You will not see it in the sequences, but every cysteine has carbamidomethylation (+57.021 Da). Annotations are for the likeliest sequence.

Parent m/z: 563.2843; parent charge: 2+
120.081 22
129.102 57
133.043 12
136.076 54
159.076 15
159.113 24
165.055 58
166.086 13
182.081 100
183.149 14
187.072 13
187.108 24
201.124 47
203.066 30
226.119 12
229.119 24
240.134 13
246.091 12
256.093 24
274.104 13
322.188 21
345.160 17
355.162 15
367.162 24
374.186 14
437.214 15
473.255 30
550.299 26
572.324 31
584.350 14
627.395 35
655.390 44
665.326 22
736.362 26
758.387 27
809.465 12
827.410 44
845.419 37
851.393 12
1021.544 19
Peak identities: 182.081 y1 +Y, 374.186 b3 +KNM, 473.255 b4 +V, 572.324 b5 +V, 758.387 b7 +GE, 845.419 b8 +S, 226.119 b2-NH3, 827.410 b8-H2O, 256.093 int. GES-H2O, 274.104 int. GES, 345.160 int. NMV, 136.076 imm Y
Top candidate: KNMVVGESVY
Confidence: 0.99
Modified residues: none | Mass error: +0.4 ppm | Intensity explained: 38% | Taxon: Caenorhabditis elegans | Observed mass: 1124.554 Da | Cleavage: one end was not made by the enzyme | Residues whose order the peaks leave open: K1-M3, G6-E7

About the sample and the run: The material is from Caenorhabditis elegans. Sample details: strain: syp-4::ha(ie29); gfp::cosa-1(meIs8); genotype: HA-tagged SYP-4, GFP-tagged COSA-1; material: meiotic nuclei from germline; time: young adult (48 hours after L1); medium: peptone-enriched nematode growth medium with E. coli OP50; treatment: bait: anti-HA antibody (SYP-4::HA); extract: anti-HA immunoprecipitation, in-gel digestion. Digested with chymotrypsin.